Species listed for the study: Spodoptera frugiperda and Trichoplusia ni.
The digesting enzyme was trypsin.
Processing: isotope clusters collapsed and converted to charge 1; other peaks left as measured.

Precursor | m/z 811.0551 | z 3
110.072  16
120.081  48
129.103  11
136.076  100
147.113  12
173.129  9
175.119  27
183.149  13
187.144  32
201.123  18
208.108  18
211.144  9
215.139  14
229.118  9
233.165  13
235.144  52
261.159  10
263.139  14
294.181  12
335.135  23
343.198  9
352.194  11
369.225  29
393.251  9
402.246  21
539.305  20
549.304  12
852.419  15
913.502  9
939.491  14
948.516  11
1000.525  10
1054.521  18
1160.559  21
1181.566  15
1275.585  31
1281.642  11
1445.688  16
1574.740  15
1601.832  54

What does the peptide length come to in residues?
A total of 21 residues.

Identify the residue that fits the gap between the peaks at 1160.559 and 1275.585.
That is a gap of 115.026, so it matches aspartate (D) (residue mass 115.027).

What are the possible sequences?
#1 YVNGYFIEAVDC[Carbamidomethyl]SNFLHGGIR | high

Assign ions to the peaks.
110.072 = immonium H; 120.081 = immonium F; 136.076 = immonium Y; 175.119 = y1; 233.165 = int. FI-CO; 235.144 = a2; 261.159 = int. FI; 263.139 = b2; 335.135 = int. NGY; 402.246 = y4; 539.305 = y5; 913.502 = y8; 1000.525 = y9; 1160.559 = y10; 1275.585 = y11; 1445.688 = y13; 1574.740 = y14

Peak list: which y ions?
y1, y4, y5, y8, y9, y10, y11, y13 and y14.